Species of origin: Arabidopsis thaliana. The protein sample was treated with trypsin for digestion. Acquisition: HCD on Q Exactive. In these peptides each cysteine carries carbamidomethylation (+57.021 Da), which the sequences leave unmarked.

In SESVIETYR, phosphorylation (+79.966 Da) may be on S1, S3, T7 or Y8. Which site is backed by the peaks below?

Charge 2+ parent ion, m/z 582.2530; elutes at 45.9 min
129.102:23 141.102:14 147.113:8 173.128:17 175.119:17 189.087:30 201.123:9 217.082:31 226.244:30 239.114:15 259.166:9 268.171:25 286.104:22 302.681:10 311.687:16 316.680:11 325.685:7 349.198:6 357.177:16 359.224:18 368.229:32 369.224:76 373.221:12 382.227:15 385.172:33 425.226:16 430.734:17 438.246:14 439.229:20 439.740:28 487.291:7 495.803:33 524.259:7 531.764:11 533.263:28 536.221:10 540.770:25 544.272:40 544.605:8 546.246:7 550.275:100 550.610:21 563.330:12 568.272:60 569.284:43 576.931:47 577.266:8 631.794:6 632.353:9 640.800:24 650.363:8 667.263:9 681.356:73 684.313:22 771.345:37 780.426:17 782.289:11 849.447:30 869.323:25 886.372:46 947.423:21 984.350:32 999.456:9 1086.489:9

S3 fits b2 at 217.082 and y7 at 947.423; the alternative, S1, fails to. Evidence: y3 at 439.229, y4 at 568.272 and y5 at 681.356. Fits S3. Does not fit T7. S3 accounts for y3 at 439.229, y4 at 568.272 and y5 at 681.356, which Y8 cannot do. The modification is assigned to S3: SES(ph)VIETYR.

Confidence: 99%
Peak assignments:
- y1, 175.12
- a2, 189.09
- b2, 217.08
- b3-H3PO4, 286.10
- b4-H3PO4, 385.17
- y7-H3PO4++, 425.23
- y3, 439.23
- precursor-H3PO4++, 533.26
- y4, 568.27
- y5, 681.36
- y6, 780.43
- y7-H3PO4, 849.45
- y7, 947.42